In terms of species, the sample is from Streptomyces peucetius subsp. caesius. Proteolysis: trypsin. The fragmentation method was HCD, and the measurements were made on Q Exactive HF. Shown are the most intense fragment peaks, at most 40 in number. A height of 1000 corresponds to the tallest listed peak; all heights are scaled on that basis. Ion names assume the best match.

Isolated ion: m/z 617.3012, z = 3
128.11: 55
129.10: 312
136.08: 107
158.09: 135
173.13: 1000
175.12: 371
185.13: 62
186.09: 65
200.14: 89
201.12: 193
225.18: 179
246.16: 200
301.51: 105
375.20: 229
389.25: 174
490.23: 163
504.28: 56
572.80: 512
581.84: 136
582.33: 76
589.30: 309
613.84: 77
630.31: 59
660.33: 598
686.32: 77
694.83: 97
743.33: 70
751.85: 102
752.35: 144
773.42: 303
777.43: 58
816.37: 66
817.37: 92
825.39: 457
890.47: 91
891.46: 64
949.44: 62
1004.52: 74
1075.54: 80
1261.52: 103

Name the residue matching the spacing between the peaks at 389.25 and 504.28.
Difference 115.03, in line with aspartate (D) (residue mass 115.03).

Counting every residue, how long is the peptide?
15 amino acid residues.

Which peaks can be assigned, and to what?
| m/z | ion |
|---|---|
| 158.09 | y1-17 |
| 173.13 | a2 |
| 175.12 | y1 |
| 201.12 | b2 |
| 389.25 | y3 |
| 504.28 | y4 |
| 572.80 | y9^2 |
| 630.31 | y10^2 |
| 686.32 | y11-17^2 |
| 694.83 | y11^2 |
| 743.33 | y12-17^2 |
| 751.85 | y12^2 |
| 752.35 | y12^2 iso1 |
| 816.37 | y13-18^2 |
| 825.39 | y13^2 |

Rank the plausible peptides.
TVFNEDHEAFRDTIR, 0.99
Probable second peptide in the scan: AKVTGGYVNNALAVDEAR [z=3] - b2 200.14, y2 246.16, y3 375.20, y4 490.23, y5 589.30, y6 660.33, y7 773.42, b9 890.47, b10 1004.52